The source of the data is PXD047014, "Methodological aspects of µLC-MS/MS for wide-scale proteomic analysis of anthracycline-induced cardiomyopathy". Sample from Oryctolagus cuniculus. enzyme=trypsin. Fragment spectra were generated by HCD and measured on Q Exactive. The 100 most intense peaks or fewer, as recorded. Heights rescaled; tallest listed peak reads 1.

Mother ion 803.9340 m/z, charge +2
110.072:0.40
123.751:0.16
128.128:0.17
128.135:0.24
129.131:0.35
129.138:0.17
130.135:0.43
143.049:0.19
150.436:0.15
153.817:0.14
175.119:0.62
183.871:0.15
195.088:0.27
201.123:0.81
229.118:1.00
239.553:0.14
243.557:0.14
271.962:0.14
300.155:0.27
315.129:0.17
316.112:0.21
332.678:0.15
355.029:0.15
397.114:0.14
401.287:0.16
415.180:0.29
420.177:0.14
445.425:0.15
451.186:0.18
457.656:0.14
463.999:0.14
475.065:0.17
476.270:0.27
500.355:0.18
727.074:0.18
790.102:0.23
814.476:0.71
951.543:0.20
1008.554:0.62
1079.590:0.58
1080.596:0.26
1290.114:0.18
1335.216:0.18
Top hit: VEADLAGHGQEVLIR, 85%; VEADIAGHGQEVLIR, 15%
Mods: none; Molecular formula: C69H115N21O23; Mass error: +3.7 ppm; Cleavages seen: 10 of 14; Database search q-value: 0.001; Measured neutral mass: 1605.853 Da; Order taken from the database: V1-E2, G9-E11
Peak identities under the best match: immonium H 110.07, reporter ion 128.13, reporter ion 128.14, reporter ion 129.13, reporter ion 129.14, reporter ion 130.14, y1 175.12, int GH 195.09, a2 201.12, b2 229.12, b3 300.16, int GQE 315.13, int EAD 316.11, y3 401.29, b4 415.18, y8²⁺ 476.27, y4 500.36, y7 814.48, y8 951.54, y9 1008.55, y10 1079.59, y10+i 1080.60